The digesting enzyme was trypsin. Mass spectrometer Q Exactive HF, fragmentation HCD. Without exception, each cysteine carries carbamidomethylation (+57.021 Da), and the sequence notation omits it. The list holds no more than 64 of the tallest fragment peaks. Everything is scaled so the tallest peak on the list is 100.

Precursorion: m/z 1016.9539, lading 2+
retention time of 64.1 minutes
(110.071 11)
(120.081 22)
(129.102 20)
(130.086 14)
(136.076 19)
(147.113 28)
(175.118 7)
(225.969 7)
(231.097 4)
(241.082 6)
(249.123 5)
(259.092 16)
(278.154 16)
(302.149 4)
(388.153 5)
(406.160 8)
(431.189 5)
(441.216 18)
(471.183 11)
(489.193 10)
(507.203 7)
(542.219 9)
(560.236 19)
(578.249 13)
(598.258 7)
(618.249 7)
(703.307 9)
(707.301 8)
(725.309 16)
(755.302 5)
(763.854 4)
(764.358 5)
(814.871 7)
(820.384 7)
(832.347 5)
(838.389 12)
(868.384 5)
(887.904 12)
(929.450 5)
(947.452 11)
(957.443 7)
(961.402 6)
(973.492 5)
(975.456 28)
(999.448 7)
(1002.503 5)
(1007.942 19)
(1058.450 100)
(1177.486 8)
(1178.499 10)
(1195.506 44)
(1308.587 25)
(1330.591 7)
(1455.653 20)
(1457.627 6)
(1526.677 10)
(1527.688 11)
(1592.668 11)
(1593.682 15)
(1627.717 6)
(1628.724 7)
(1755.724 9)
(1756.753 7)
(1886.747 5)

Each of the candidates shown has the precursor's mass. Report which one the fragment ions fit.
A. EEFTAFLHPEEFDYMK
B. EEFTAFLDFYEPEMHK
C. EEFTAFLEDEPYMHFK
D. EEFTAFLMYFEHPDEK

EEFTAFLHPEEFDYMK, listed as A. Matched fragment ions of the b and y series: 25 for A, 15 for B, 15 for C and 15 for D.

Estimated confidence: 0.99
Labelled peaks: 110.07 is H immonium; 120.08 is F immonium; 129.10 is y1-H2O+; 130.09 is y1-NH3+; 136.08 is Y immonium; 147.11 is y1+; 231.10 is a2+; 241.08 is b2-H2O+; 249.12 is FT internal; 259.09 is b2+; 278.15 is y2+; 388.15 is b3-H2O+; 406.16 is b3+; 441.22 is y3+; 489.19 is b4-H2O+; 507.20 is b4+; 560.24 is b5-H2O+; 578.25 is b5+; 598.26 is y9++; 703.31 is y5+; 707.30 is b6-H2O+; 725.31 is b6+; 763.85 is y12++; 764.36 is y12++ M+1; 820.38 is b7-H2O+; 832.35 is y6+; 838.39 is b7+; 887.90 is y14++; 957.44 is b8-H2O+; 961.40 is y7+; 975.46 is b8+; 1007.94 is p-H2O++; 1058.45 is y8+; 1177.49 is y9-H2O+; 1178.50 is y9-NH3+; 1195.51 is y9+; 1308.59 is y10+; 1330.59 is b11+; 1455.65 is y11+; 1526.68 is y12+; 1527.69 is y12+ M+1; 1592.67 is b13+; 1593.68 is b13+ M+1; 1627.72 is y13+; 1628.72 is y13+ M+1; 1755.72 is b14+